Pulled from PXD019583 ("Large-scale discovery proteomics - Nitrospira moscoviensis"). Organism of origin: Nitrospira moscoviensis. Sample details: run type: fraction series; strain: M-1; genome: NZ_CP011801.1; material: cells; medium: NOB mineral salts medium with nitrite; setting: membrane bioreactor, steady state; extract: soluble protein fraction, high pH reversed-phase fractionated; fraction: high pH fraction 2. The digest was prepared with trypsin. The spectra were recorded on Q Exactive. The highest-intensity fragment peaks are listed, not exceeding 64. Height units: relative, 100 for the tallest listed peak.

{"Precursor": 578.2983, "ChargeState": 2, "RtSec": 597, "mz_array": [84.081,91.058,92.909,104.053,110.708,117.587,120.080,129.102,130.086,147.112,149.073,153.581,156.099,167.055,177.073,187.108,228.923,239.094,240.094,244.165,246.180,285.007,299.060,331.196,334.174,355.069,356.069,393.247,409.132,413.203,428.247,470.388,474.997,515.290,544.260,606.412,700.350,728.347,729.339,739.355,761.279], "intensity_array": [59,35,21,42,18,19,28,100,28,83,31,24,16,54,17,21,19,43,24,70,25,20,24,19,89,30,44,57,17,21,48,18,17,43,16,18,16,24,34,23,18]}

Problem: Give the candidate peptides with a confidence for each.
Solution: {"MQQRPSPPSK": "98%"}

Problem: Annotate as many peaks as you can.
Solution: 129.102 y1-H2O, 147.112 y1, 84.081 Imm-K-NH3, 428.247 y4, 104.053 Imm-M, 130.086 y1-NH3, 728.347 b6, 413.203 b7 2+, 331.196 y3, 544.260 b4, 700.350 a6

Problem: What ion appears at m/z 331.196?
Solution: The annotation at m/z 331.196 is y3, which stands for the last 3 residues (PSK), charge 1+.

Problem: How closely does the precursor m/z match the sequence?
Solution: Using the theoretical m/z of 578.3006, one obtains an error of -4.0 ppm.